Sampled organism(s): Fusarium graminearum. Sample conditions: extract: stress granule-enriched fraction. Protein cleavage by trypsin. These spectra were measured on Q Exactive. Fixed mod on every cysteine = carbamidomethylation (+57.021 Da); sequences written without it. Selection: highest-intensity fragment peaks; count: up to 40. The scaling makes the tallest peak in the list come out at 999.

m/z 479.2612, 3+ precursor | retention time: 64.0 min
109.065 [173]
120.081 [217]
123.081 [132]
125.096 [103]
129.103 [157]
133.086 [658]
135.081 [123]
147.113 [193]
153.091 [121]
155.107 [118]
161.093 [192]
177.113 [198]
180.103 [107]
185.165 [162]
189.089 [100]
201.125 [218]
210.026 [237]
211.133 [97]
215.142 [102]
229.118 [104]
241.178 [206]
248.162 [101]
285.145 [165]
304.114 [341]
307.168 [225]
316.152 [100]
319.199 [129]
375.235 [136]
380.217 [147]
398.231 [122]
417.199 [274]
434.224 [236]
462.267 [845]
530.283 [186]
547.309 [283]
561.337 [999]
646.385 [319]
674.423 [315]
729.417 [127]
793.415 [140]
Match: TSDLILM[+15.9949]VLDATK
Estimated probability: 99%
Chemical formula: C62H110N14O22S
Calculated monoisotopic mass: 1434.7640 Da
Matched intensity: 32%
Bond coverage: 11 of 12
Source protein: Uncharacterized protein (FUG_LOCUS89403, A0A2H3HL50)
Location: 141-153
Organism: Gibberella zeae
Order not shown by the fragments: T1-S2
Interpreted peaks:
- 129.103: y1-H2O
- 147.113: y1
- 161.093: a2
- 189.089: b2
- 248.162: y2
- 304.114: b3
- 316.152: internal-SDL
- 319.199: y3
- 417.199: b4
- 434.224: y4
- 530.283: b5
- 547.309: y5
- 646.385: y6
- 729.417: y7-CH4SO
- 793.415: y7